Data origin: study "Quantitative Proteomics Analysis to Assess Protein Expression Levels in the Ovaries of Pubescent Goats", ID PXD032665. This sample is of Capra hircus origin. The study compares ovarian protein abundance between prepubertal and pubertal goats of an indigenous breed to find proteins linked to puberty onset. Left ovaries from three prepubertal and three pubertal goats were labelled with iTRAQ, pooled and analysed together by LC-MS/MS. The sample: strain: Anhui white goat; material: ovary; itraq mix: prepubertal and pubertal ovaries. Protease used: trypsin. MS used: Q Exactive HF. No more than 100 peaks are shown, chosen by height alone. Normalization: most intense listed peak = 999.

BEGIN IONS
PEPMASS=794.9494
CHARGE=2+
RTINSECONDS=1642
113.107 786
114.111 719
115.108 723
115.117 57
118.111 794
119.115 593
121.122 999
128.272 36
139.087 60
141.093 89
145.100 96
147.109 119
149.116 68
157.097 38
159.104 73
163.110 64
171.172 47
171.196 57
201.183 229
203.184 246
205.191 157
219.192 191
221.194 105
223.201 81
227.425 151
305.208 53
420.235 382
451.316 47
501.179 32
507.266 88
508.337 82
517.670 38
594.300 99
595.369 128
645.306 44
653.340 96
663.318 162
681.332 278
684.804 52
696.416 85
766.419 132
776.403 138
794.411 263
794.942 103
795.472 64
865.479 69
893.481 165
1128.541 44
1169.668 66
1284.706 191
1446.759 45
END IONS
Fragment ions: y1 +K(+304.21) (451.316), y2 +G (508.337), y3 +S (595.369), y4 +T (696.416), y9 (1169.668), b1 +(+304.21)-D (420.235), b2 +S (507.266), b3 +S (594.300), b4 +S (681.332), b6 +IV (893.481), b4-H2O (663.318), b5-H2O (776.403), a4 (653.340), reporter (113.107), reporter (114.111), reporter (115.108), reporter (115.117), reporter (118.111), reporter (119.115), reporter (121.122)
Best match: (+304.21)-DSSSIVTSGK(+304.21)
Confidence: 0.99
Modified residues: an iTRAQ 8-plex tag on the N-terminus and an iTRAQ 8-plex tag on K10
Formula: C53[13C]14H117N17[15N]2O24
Theoretical neutral mass: 1587.8929 Da
Explained intensity: 68%
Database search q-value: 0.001
Precursor neutral mass: 1587.884 Da